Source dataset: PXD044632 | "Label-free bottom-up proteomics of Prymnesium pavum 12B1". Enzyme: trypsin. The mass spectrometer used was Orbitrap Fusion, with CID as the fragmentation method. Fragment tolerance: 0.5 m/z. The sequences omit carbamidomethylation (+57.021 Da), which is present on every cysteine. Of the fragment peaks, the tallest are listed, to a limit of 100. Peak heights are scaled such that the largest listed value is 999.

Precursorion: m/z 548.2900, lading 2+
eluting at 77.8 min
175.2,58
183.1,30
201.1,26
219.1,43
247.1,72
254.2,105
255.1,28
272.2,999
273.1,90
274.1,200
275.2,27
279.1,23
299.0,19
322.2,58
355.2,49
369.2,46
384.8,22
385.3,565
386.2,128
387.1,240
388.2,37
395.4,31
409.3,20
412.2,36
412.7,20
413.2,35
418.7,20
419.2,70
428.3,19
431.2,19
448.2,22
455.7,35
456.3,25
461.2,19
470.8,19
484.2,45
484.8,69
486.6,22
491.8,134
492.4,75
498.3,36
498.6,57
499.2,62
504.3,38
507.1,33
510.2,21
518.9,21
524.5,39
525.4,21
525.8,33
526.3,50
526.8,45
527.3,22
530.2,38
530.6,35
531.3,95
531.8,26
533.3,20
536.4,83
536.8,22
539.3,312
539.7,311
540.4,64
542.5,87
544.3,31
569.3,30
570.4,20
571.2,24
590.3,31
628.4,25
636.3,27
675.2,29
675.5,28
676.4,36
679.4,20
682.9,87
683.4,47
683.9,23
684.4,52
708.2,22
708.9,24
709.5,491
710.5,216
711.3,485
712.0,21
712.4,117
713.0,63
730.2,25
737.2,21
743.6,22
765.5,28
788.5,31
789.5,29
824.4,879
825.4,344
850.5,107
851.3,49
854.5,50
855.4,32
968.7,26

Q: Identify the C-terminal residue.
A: Residue: arginine (R).

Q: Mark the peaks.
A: 175.2: y1 +R, 272.2: y2 +P, 385.3: y3 +L, 498.3: y4 +L, 709.5: y6 +PN, 491.8: y9(2+) +SAD, 201.1: b2 +(+42.01)-AS, 387.1: b4 +AD, 484.2: b5 +P, 711.3: b7 +NL, 183.1: b2-H2O, 369.2: b4-H2O, 254.2: b3-H2O or y2-H2O, 824.4: y7 or b8, 539.3: precursor-H2O(2+), 386.2: y3 13C, 388.2: b4 13C, 710.5: y6 13C

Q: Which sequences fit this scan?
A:
1) (+42.01)-ASADPNLLPR, 0.99

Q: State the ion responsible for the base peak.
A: At m/z 272.2: y2, corresponding to the last 2 residues (PR), charge 1+.